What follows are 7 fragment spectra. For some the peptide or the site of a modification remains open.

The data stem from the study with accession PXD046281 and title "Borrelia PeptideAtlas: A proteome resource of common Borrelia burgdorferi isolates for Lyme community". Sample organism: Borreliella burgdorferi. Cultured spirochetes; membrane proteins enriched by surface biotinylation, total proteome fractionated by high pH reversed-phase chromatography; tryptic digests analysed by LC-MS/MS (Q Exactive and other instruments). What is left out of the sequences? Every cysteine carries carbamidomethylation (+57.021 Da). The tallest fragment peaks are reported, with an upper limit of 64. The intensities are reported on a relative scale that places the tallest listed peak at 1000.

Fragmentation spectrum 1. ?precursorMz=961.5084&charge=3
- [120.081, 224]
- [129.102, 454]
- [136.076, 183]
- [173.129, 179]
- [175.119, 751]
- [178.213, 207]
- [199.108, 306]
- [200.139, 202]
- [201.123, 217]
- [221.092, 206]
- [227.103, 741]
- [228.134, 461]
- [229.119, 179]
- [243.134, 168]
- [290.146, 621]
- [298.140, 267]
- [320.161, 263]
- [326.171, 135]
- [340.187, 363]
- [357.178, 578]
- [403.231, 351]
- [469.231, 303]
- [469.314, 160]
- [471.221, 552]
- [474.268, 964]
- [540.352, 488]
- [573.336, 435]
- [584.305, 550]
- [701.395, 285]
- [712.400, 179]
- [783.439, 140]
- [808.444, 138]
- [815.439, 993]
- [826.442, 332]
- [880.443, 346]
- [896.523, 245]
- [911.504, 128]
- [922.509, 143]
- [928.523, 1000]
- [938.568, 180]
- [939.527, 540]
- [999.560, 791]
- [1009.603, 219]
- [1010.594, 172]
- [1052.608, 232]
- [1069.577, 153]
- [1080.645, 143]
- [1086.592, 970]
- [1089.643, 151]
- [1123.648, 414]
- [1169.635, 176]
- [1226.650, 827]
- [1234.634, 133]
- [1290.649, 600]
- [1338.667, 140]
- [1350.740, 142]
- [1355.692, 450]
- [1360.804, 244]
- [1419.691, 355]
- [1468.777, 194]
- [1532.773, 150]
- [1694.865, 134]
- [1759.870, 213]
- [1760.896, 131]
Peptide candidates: unidentified
Neutral mass: 2881.503 Da

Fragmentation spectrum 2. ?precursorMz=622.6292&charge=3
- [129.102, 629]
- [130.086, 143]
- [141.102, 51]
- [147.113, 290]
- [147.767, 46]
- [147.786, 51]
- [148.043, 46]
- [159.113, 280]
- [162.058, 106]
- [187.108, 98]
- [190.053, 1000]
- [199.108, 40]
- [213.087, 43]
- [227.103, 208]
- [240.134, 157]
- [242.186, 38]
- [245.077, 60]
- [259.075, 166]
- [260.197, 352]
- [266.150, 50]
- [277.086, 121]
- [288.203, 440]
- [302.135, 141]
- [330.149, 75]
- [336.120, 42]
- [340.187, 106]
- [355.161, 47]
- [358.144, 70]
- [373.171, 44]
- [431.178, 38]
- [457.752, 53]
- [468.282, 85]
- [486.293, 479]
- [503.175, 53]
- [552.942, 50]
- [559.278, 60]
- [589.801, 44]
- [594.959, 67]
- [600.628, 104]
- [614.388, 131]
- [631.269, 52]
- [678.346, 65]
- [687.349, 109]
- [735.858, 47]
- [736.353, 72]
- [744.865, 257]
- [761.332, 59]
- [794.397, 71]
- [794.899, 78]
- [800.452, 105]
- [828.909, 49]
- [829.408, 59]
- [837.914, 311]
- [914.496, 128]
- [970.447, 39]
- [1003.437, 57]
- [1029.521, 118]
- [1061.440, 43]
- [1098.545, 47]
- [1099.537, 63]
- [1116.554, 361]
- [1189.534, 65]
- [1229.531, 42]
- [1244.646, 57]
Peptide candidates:
  (ac)-M(ox)SVDEKSDNGEKPEIK at M+2, confident, 99%
Elemental formula: C76H126N20O32S
Bonds covered: 13 of 15
Neutral mass: 1864.866 Da (M+2 peak)
Stretches of unproven order: G10-E11, P13-E14
Interpreted peaks:
- [129.102, 629] (y1-H2O)
- [130.086, 143] (y1-NH3)
- [141.102, 51] (?)
- [147.113, 290] (y1)
- [147.767, 46] (?)
- [147.786, 51] (?)
- [148.043, 46] (?)
- [159.113, 280] (int. SV-CO)
- [162.058, 106] (a1)
- [187.108, 98] (int. SV)
- [190.053, 1000] (b1)
- [199.108, 40] (int. PE-CO)
- [213.087, 43] (b2-CH4SO)
- [227.103, 208] (int. PE)
- [240.134, 157] (?)
- [242.186, 38] (y2-H2O)
- [245.077, 60] (int. DE)
- [259.075, 166] (b2-H2O)
- [260.197, 352] (y2)
- [266.150, 50] (?)
- [277.086, 121] (b2)
- [288.203, 440] (?)
- [302.135, 141] (int. SVD)
- [330.149, 75] (?)
- [336.120, 42] (?)
- [340.187, 106] (int. PEI)
- [355.161, 47] (int. DEK-H2O)
- [358.144, 70] (b3-H2O)
- [373.171, 44] (int. DEK)
- [431.178, 38] (int. SVDE)
- [457.752, 53] (y8 2+)
- [468.282, 85] (y4-H2O)
- [486.293, 479] (y4)
- [503.175, 53] (?)
- [552.942, 50] (?)
- [559.278, 60] (?)
- [589.801, 44] (?)
- [594.959, 67] (?)
- [600.628, 104] (prec-CH4SO 3+)
- [614.388, 131] (y5)
- [631.269, 52] (?)
- [678.346, 65] (y12-H2O 2+)
- [687.349, 109] (y12 2+)
- [735.858, 47] (y13-H2O 2+)
- [736.353, 72] (y13-NH3 2+)
- [744.865, 257] (y13 2+)
- [761.332, 59] (?)
- [794.397, 71] (y14 2+)
- [794.899, 78] (y14 2+ isotope)
- [800.452, 105] (y7)
- [828.909, 49] (y15-H2O 2+)
- [829.408, 59] (y15-NH3 2+)
- [837.914, 311] (y15 2+)
- [914.496, 128] (y8)
- [970.447, 39] (?)
- [1003.437, 57] (?)
- [1029.521, 118] (y9)
- [1061.440, 43] (?)
- [1098.545, 47] (y10-H2O)
- [1099.537, 63] (y10-NH3)
- [1116.554, 361] (y10)
- [1189.534, 65] (?)
- [1229.531, 42] (?)
- [1244.646, 57] (y11)

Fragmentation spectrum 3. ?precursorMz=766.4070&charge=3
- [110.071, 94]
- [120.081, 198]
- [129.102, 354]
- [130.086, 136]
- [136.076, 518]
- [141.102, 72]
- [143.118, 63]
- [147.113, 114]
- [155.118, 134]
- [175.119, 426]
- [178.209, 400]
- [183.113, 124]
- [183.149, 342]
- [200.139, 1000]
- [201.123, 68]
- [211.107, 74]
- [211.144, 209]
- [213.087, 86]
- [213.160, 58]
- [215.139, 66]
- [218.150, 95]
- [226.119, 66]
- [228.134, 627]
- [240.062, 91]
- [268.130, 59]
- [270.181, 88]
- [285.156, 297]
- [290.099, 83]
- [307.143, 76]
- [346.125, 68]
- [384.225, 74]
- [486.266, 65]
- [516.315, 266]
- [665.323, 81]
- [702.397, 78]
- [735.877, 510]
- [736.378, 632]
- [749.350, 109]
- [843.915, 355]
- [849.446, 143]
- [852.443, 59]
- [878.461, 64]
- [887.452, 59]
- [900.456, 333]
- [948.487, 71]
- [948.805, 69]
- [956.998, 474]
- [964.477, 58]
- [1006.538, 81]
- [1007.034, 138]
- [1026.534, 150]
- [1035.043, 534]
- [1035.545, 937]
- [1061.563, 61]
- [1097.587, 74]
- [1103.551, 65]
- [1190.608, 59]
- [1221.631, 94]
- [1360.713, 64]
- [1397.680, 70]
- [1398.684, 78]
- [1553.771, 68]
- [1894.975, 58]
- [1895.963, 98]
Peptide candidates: unknown
Neutral mass: 2296.199 Da

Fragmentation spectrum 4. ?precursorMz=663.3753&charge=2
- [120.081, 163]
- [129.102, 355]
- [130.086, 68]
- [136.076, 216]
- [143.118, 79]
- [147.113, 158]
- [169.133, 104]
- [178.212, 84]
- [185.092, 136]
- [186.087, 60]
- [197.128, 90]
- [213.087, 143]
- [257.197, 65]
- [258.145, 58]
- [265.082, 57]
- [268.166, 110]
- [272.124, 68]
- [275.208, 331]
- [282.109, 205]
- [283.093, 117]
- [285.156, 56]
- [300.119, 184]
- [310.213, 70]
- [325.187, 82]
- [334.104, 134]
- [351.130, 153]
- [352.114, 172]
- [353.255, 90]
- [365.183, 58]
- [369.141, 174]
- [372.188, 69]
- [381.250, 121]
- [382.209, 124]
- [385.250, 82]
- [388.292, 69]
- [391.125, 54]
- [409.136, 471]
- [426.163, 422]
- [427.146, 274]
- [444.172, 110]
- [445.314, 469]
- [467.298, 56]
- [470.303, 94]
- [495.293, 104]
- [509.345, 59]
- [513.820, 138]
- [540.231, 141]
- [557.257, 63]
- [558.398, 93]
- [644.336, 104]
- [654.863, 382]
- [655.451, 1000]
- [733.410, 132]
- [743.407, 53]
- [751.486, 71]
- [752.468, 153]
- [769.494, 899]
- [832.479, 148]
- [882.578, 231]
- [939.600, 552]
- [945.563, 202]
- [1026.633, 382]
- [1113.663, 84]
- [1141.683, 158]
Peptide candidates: unassigned
Neutral mass: 1324.736 Da

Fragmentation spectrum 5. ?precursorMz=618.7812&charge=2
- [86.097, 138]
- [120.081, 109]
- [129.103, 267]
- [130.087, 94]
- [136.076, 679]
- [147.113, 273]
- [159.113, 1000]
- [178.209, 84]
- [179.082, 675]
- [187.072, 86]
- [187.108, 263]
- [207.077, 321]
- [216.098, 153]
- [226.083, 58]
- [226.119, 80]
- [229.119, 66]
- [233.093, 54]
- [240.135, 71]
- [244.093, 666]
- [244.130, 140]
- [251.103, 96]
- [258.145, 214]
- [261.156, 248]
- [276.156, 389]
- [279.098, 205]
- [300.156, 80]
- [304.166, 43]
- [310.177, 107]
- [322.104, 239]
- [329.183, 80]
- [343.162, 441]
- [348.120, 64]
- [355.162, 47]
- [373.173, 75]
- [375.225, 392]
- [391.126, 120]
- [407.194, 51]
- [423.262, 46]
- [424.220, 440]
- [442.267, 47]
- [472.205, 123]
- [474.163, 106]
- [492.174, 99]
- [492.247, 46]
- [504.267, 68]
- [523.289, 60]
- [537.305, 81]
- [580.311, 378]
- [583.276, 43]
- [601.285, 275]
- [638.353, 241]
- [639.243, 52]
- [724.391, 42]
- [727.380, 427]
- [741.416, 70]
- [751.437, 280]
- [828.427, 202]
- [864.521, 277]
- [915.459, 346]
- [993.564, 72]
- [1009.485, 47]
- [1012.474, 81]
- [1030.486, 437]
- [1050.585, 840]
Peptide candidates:
  (ac)-YDSTFGVYNK at M+1, fairly confident, 90%
Elemental formula: C57H78N12O19
Bonds covered: 9 of 9
Neutral mass: 1235.548 Da (M+1 peak)
Stretches of unproven order: none
Interpreted peaks:
- [86.097, 138] (?)
- [120.081, 109] (imm(F))
- [129.103, 267] (y1-H2O)
- [130.087, 94] (y1-NH3)
- [136.076, 679] (imm(Y))
- [147.113, 273] (y1)
- [159.113, 1000] (?)
- [178.209, 84] (?)
- [179.082, 675] (?)
- [187.072, 86] (?)
- [187.108, 263] (?)
- [207.077, 321] (?)
- [216.098, 153] (?)
- [226.083, 58] (?)
- [226.119, 80] (?)
- [229.119, 66] (?)
- [233.093, 54] (?)
- [240.135, 71] (?)
- [244.093, 666] (?)
- [244.130, 140] (y2-NH3)
- [251.103, 96] (?)
- [258.145, 214] (?)
- [261.156, 248] (y2)
- [276.156, 389] (?)
- [279.098, 205] (?)
- [300.156, 80] (?)
- [304.166, 43] (int. FGV)
- [310.177, 107] (?)
- [322.104, 239] (?)
- [329.183, 80] (?)
- [343.162, 441] (?)
- [348.120, 64] (?)
- [355.162, 47] (?)
- [373.173, 75] (?)
- [375.225, 392] (?)
- [391.126, 120] (?)
- [407.194, 51] (y3-NH3)
- [423.262, 46] (?)
- [424.220, 440] (y3)
- [442.267, 47] (?)
- [472.205, 123] (?)
- [474.163, 106] (?)
- [492.174, 99] (?)
- [492.247, 46] (?)
- [504.267, 68] (?)
- [523.289, 60] (y4)
- [537.305, 81] (?)
- [580.311, 378] (y5)
- [583.276, 43] (?)
- [601.285, 275] (?)
- [638.353, 241] (?)
- [639.243, 52] (?)
- [724.391, 42] (?)
- [727.380, 427] (y6)
- [741.416, 70] (?)
- [751.437, 280] (?)
- [828.427, 202] (y7)
- [864.521, 277] (?)
- [915.459, 346] (y8)
- [993.564, 72] (?)
- [1009.485, 47] (?)
- [1012.474, 81] (y9-H2O)
- [1030.486, 437] (y9)
- [1050.585, 840] (?)

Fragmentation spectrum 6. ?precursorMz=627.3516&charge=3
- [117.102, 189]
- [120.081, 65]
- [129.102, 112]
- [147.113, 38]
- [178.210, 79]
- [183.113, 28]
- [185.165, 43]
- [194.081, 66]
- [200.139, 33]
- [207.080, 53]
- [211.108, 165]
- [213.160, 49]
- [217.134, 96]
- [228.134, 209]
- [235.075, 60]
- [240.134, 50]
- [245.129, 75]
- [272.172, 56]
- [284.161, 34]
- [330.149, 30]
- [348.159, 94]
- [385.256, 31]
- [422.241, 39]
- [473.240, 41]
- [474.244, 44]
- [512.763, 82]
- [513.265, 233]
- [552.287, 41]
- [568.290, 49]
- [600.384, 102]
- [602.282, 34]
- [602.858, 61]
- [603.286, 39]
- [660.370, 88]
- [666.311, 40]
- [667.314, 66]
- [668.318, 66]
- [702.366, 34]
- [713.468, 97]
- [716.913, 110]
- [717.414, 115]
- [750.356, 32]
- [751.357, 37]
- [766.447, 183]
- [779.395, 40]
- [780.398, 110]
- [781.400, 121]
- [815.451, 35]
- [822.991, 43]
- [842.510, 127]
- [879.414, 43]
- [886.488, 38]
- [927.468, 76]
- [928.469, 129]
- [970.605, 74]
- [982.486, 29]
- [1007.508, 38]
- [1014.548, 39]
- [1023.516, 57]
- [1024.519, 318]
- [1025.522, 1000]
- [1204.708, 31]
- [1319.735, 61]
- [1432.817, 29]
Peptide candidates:
  M(ox)SIVIDSFKEISKIPR at M+1, confident, 99%
Elemental formula: C84H143N21O25S
Bonds covered: 11 of 15
Neutral mass: 1879.033 Da (M+1 peak)
Stretches of unproven order: M1-S2, S7-F8, S12-K13, P15-R16
Interpreted peaks:
- [117.102, 189] (?)
- [120.081, 65] (imm(F))
- [129.102, 112] (?)
- [147.113, 38] (?)
- [178.210, 79] (?)
- [183.113, 28] (?)
- [185.165, 43] (?)
- [194.081, 66] (?)
- [200.139, 33] (?)
- [207.080, 53] (a2)
- [211.108, 165] (?)
- [213.160, 49] (?)
- [217.134, 96] (?)
- [228.134, 209] (?)
- [235.075, 60] (b2)
- [240.134, 50] (?)
- [245.129, 75] (?)
- [272.172, 56] (y2)
- [284.161, 34] (b3-CH4SO)
- [330.149, 30] (b3-H2O)
- [348.159, 94] (b3)
- [385.256, 31] (y3)
- [422.241, 39] (?)
- [473.240, 41] (?)
- [474.244, 44] (?)
- [512.763, 82] (?)
- [513.265, 233] (?)
- [552.287, 41] (?)
- [568.290, 49] (?)
- [600.384, 102] (y5)
- [602.282, 34] (?)
- [602.858, 61] (y10 2+)
- [603.286, 39] (?)
- [660.370, 88] (y11 2+)
- [666.311, 40] (?)
- [667.314, 66] (?)
- [668.318, 66] (?)
- [702.366, 34] (?)
- [713.468, 97] (y6)
- [716.913, 110] (y12 2+)
- [717.414, 115] (y12 2+ isotope)
- [750.356, 32] (?)
- [751.357, 37] (?)
- [766.447, 183] (y13 2+)
- [779.395, 40] (?)
- [780.398, 110] (?)
- [781.400, 121] (?)
- [815.451, 35] (?)
- [822.991, 43] (y14 2+)
- [842.510, 127] (y7)
- [879.414, 43] (?)
- [886.488, 38] (?)
- [927.468, 76] (?)
- [928.469, 129] (?)
- [970.605, 74] (y8)
- [982.486, 29] (?)
- [1007.508, 38] (?)
- [1014.548, 39] (?)
- [1023.516, 57] (?)
- [1024.519, 318] (?)
- [1025.522, 1000] (?)
- [1204.708, 31] (y10)
- [1319.735, 61] (y11)
- [1432.817, 29] (y12)

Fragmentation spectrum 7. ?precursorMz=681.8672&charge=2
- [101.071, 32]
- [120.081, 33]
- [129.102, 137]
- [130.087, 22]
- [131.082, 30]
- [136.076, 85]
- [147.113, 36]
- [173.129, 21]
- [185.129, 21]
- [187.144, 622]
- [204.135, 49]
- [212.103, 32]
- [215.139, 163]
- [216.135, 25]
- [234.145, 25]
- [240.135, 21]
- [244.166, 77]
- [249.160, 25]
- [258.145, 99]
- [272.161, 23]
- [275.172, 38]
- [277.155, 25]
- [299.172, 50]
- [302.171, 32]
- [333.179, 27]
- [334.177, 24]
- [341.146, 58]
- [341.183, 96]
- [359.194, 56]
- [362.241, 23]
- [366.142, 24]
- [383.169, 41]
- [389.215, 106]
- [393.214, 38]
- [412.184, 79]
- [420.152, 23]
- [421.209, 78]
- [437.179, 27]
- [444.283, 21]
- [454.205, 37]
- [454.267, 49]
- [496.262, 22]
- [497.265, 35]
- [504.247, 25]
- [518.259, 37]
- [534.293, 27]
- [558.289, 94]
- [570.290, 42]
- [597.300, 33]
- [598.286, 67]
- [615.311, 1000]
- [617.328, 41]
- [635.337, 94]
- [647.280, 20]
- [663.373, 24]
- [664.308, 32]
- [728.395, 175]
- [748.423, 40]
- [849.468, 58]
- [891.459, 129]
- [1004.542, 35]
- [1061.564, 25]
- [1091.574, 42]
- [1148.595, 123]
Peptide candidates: unidentified
Neutral mass: 1361.720 Da